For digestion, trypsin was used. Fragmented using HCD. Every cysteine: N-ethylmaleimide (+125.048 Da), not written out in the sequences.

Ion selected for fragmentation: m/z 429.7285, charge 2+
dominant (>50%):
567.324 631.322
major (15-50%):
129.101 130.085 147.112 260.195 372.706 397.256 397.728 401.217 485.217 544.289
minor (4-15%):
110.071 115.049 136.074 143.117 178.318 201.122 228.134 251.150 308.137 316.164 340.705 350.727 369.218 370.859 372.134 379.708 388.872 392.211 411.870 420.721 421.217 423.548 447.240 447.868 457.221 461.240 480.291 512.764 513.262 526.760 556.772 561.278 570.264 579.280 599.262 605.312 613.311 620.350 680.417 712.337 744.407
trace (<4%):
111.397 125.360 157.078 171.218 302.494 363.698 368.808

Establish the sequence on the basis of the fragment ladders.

The precursor, m/z 429.7285 with charge state 2+, has neutral mass 857.442 Da.

y ladder (C-terminus first), start = water + proton (19.018):
y1 147.112: +128.094 = K
y2 260.195: +113.083 = L/I
y3 397.256: +137.061 = H
y4 544.289: +147.033 = M(+15.99)
y5 631.322: +87.033 = S
y6 744.407: +113.085 = L/I
Mass difference, last y ion to MH+: 114.04 = perhaps N, or G + G

The b ions, taken from the N-terminus, build up from a proton (1.007):
b(n) 115.049: +114.042 = perhaps N, or G + G
b(n) 228.134: +113.085 = L/I
b(n) 599.262: +371.128 = residues not identified by this step
b(n) 712.337: +113.075 = L/I
Spacing between the final b ion and MH+ minus water: 128.10 = K

That gives <gap 114.042>LSM[Oxidation]HLK; these steps do not settle the rest. Each L may be isoleucine.

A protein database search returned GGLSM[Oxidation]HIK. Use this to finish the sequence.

Gap 114.042 -> GG (114.043)
Calculated mass 857.443 Da; observed 857.442 Da.

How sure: very strong, 99%
Identified fragments:
147.112,y1
260.195,y2
397.256,y3
544.289,y4
631.322,y5
316.164,y5^2
744.407,y6
372.706,y6^2
401.217,y7^2
115.049,b2
228.134,b3
599.262,b6
712.337,b7
129.101,y1-H2O
130.085,y1-NH3
480.291,y4-CH4SO
567.324,y5-CH4SO
613.311,y5-H2O
340.705,y6-CH4SO^2
363.698,y6-H2O^2
369.218,y7-CH4SO^2
392.211,y7-H2O^2
397.728,p-CH4SO^2
420.721,p-H2O^2
421.217,p-NH3^2
201.122,int. LS
251.150,int. HI
372.134,int. SM[Oxidation]H
485.217,int. LSM[Oxidation]H
110.071,H immonium